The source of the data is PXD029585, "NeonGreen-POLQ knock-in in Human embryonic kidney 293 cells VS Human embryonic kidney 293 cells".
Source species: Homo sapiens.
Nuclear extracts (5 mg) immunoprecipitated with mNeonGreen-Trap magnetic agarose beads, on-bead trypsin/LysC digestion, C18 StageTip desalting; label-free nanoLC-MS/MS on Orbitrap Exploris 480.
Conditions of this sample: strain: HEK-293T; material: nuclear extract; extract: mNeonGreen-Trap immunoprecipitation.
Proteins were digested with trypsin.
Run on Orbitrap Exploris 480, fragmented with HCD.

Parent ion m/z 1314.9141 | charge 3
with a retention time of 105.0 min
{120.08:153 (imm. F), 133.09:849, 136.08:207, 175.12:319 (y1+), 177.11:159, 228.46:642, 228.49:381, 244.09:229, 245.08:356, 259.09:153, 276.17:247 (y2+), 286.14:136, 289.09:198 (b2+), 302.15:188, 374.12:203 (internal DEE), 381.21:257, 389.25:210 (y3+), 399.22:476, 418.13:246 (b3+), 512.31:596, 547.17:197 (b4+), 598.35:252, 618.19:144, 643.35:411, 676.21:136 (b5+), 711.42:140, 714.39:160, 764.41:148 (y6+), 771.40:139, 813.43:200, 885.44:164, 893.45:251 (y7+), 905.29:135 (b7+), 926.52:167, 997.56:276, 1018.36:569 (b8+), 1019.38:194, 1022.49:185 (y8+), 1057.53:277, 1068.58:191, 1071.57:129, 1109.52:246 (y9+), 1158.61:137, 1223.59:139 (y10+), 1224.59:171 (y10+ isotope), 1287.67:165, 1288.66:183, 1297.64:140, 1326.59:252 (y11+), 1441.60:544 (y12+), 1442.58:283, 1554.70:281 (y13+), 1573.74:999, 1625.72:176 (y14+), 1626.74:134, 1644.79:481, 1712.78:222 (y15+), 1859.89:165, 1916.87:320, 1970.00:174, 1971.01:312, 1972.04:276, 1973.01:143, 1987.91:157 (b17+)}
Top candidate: (+42.01)-MDEEEDNLSLLTALLEENESALDCNSEENNFLTR
Chance of being right: 99%
Modifications: acetylation on the N-terminus
Elemental formula: C162H256N42O68S2
Theoretical neutral mass: 3941.7307 Da
Intensity explained: 32%
Backbone bonds with an ion: 20 of 33
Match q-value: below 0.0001
Species: Homo sapiens